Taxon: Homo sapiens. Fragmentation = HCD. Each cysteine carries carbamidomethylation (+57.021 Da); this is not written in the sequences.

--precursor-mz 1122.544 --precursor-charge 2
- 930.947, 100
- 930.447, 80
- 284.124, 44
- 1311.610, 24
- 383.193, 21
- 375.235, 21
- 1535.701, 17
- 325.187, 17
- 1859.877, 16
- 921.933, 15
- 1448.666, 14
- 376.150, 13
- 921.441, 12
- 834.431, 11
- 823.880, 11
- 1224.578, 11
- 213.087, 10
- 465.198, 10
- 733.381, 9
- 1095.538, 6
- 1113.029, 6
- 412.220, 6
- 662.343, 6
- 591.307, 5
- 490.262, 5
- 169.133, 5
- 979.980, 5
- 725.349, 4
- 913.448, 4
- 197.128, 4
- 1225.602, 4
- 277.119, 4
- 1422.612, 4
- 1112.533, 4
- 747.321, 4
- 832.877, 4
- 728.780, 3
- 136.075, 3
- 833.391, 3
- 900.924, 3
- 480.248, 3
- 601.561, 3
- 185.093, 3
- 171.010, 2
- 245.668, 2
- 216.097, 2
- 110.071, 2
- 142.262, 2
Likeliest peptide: VGGAVPVQSHSENFTAATDLSR selected as M+1 - 0.90
Mods: none
Elemental formula: C95H151N29O34
Explained intensity: 71%
Organism: Homo sapiens
Order not shown by the fragments: V1-A4, P6-Q8, N13-F14, L20-R22
What each peak is: 110.071 = H immonium | 169.133 = internal-VP-CO | 197.128 = internal-VP | 216.097 = internal-QS | 325.187 = internal-PVQ | 375.235 = y3 | 412.220 = internal-PVQS | 490.262 = y4 | 591.307 = y5 | 662.343 = y6 | 733.381 = y7 | 823.880 = y15-NH3^2 | 834.431 = y8 | 921.441 = y17-H2O^2 | 921.933 = y17-NH3^2 | 930.447 = y17^2 | 930.947 = y17^2 isotope | 979.980 = y18^2 | 1095.538 = y10 | 1224.578 = y11 | 1311.610 = y12 | 1448.666 = y13 | 1535.701 = y14 | 1859.877 = y17